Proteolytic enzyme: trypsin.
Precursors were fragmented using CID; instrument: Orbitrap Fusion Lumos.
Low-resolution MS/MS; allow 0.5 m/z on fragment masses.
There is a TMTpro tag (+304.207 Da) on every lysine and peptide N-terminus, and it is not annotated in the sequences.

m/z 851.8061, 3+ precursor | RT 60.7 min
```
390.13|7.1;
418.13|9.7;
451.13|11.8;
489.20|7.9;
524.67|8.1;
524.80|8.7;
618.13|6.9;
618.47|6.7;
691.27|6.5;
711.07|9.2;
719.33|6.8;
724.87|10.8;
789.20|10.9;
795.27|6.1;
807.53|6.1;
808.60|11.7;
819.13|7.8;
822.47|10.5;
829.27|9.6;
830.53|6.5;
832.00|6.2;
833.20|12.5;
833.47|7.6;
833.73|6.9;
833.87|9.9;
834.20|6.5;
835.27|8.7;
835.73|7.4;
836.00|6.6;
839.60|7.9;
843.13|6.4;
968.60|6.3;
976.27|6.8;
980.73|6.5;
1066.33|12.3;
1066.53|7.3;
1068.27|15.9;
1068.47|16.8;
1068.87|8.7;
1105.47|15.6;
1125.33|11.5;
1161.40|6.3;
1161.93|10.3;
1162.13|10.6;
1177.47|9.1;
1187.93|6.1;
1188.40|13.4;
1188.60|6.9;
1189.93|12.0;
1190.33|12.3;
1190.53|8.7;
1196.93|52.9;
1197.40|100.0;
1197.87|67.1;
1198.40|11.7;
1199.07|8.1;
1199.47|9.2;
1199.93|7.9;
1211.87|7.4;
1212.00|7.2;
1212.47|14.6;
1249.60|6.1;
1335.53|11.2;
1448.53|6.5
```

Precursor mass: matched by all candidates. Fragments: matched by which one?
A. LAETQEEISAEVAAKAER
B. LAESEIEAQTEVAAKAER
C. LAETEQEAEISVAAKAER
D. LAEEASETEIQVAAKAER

Option: A; peptide: LAETQEEISAEVAAKAER. b and y ions with a match: 17 for A, 11 for B, 15 for C and 9 for D.

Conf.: 99%
Identified fragments:
390.13  a1
418.13  b1
489.20  b2
524.80  y7 2+
618.13  b3
691.27  a4
719.33  b4
724.87  y11 2+
789.20  y12 2+ or y4-H2O
807.53  y4
829.27  b5-H2O or b13-H2O 2+
968.60  y15 2+
976.27  b6
1068.47  y17 2+
1105.47  b7
1125.33  b16 2+
1177.47  y8
1190.33  b17 2+
1335.53  y10
1448.53  y11